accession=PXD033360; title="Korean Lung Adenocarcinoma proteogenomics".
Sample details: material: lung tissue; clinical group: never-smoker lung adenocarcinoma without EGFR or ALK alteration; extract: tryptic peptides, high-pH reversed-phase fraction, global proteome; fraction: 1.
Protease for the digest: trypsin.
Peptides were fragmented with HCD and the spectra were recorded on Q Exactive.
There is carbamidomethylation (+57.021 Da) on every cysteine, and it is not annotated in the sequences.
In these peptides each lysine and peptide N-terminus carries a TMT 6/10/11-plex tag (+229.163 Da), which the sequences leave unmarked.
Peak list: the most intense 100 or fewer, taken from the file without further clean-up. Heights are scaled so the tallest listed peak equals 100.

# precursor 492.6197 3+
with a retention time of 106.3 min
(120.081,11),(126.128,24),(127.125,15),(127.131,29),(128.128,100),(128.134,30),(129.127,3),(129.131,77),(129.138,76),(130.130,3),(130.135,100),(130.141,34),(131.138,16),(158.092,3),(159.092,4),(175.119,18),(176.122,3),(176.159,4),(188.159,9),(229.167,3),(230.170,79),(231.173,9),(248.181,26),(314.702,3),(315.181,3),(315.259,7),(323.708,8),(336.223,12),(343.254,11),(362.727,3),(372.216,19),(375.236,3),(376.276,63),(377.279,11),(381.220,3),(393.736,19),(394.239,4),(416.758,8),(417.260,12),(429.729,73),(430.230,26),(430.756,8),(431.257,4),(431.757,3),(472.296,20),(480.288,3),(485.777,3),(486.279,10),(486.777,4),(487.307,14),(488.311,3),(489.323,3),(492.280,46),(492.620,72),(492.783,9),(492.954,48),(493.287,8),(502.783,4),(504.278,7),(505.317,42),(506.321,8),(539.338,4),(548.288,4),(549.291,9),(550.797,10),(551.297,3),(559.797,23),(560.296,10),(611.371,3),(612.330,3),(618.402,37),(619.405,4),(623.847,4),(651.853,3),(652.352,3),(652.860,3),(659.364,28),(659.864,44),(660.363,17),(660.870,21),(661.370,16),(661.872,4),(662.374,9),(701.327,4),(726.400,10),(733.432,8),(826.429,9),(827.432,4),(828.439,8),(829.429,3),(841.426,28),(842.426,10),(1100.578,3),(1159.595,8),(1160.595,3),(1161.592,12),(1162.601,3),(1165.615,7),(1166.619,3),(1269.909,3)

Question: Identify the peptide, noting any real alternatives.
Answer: LERDDLEK (near certain, 99%)

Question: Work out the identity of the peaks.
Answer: 126.128 tag reporter, 127.125 tag reporter, 127.131 tag reporter, 128.128 tag reporter, 128.134 tag reporter, 129.127 tag reporter, 129.131 tag reporter, 129.138 tag reporter, 130.130 tag reporter, 130.135 tag reporter, 130.141 tag reporter, 131.138 tag reporter, 230.170 whole tag, 231.173 whole tag M+1, 314.702 b3(2+), 315.259 a1, 343.254 b1, 372.216 b4(2+), 376.276 y1, 377.279 y1 M+1, 429.729 b5(2+), 430.230 b5(2+) M+1, 472.296 b2, 487.307 y2-H2O, 488.311 y2-H2O M+1, 492.620 prec(3+), 492.954 prec(3+) M+1, 493.287 prec(3+) M+2, 502.783 y6(2+), 505.317 y2, 506.321 y2 M+1, 550.797 b7(2+), 551.297 b7(2+) M+1, 611.371 b3-NH3, 618.402 y3, 619.405 y3 M+1, 726.400 b4-NH3, 733.432 y4, 841.426 b5-NH3, 842.426 b5-NH3 M+1, 1100.578 b7

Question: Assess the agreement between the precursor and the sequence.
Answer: The calculated m/z equals 492.6205; accordingly, the error equals -1.6 ppm.

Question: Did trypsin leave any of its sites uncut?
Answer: Missed after R3; count 1.

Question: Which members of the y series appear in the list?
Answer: y1, y2, y3, y4 and y6.

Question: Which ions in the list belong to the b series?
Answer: b1, b2, b3, b4, b5 and b7.